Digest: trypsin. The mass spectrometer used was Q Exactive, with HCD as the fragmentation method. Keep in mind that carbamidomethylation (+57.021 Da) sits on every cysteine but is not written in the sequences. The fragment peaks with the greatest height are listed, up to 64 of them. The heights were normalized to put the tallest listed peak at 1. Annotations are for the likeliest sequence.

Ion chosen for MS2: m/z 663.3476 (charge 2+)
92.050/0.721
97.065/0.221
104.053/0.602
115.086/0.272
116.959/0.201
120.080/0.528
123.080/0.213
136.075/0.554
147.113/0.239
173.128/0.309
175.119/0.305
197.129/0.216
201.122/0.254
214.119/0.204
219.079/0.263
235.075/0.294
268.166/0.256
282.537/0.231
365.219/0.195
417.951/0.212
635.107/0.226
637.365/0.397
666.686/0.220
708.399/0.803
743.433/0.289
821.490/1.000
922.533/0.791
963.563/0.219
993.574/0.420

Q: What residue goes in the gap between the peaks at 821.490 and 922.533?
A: They sit 101.043 apart, and that matches threonine (T) (residue mass 101.048).

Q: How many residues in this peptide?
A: 12 amino acid residues.

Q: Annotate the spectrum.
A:
175.119: y1 +R
637.365: y5
708.399: y6 +A
821.490: y7 +L
922.533: y8 +T
993.574: y9 +A
219.079: b2 +MS
104.053: imm M
136.075: imm Y

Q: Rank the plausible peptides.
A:
#1 MSNATLASYIVR (0.99)

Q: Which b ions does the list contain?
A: b2.

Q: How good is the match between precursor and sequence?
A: Against the calculated m/z of 663.3477, the error is -0.2 ppm.